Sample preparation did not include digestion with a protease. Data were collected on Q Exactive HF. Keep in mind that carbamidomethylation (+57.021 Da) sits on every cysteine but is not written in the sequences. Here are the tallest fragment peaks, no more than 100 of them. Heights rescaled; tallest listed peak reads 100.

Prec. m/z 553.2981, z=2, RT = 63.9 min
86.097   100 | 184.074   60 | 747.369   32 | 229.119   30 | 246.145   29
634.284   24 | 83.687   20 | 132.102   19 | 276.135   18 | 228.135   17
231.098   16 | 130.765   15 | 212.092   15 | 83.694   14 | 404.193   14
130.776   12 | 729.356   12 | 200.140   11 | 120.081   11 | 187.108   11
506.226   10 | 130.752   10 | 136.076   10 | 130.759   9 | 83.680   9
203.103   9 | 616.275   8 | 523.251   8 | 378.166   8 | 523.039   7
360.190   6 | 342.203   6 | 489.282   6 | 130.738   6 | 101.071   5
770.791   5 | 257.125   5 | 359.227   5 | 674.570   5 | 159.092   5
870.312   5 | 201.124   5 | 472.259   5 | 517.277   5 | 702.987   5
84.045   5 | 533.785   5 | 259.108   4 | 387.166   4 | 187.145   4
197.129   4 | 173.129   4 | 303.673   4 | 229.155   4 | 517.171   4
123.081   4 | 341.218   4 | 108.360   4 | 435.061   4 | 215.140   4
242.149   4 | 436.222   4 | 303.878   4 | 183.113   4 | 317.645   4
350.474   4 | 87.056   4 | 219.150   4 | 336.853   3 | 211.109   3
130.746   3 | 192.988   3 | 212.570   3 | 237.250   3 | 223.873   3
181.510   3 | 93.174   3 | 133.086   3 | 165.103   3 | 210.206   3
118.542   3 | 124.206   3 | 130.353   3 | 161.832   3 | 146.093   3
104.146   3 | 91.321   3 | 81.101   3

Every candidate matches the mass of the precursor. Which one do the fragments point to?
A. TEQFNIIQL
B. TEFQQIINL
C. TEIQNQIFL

Option B: TEFQQIINL. Counting the matched b and y ions gives 3 for A, 8 for B and 2 for C.

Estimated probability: 0.99
Marked peaks: {"132.10": "y1", "246.15": "y2", "359.23": "y3", "231.10": "b2", "378.17": "b3", "506.23": "b4", "634.28": "b5", "747.37": "b6", "228.14": "y2-H2O", "229.12": "y2-NH3", "341.22": "y3-H2O", "342.20": "y3-NH3", "616.28": "b5-H2O", "729.36": "b6-H2O", "203.10": "a2", "242.15": "int(QI)", "257.13": "int(QQ)", "276.14": "int(FQ)", "404.19": "int(FQQ)", "517.28": "int(FQQI)", "84.05": "immonium E-H2O", "86.10": "immonium L/I", "87.06": "immonium N", "101.07": "immonium Q", "120.08": "immonium F"}